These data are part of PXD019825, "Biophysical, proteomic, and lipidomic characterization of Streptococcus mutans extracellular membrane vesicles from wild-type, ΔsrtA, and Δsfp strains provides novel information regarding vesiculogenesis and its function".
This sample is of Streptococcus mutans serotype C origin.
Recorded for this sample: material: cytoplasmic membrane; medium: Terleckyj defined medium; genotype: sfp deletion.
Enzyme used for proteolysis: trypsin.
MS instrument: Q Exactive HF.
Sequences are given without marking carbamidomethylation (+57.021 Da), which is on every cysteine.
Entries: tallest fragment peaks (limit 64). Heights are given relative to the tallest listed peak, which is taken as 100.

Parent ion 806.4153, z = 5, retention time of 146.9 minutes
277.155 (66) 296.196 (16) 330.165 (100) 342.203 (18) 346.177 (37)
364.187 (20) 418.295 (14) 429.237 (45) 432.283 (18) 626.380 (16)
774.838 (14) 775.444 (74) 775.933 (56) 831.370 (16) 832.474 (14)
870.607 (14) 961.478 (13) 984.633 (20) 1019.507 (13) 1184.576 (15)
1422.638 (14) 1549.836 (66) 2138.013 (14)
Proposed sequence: YLSIEVLEEAASWHISHDLGDIPSDEHNLLLVTALK (tentative, 60%)
Ions assigned: 432.283 is y4, 870.607 is y8, 984.633 is y9, 1549.836 is y14, 775.444 is y14++, 277.155 is b2, 364.187 is b3, 346.177 is b3-H2O, 330.165 is internal-SIE, 342.203 is internal-IEV, 429.237 is internal-SIEV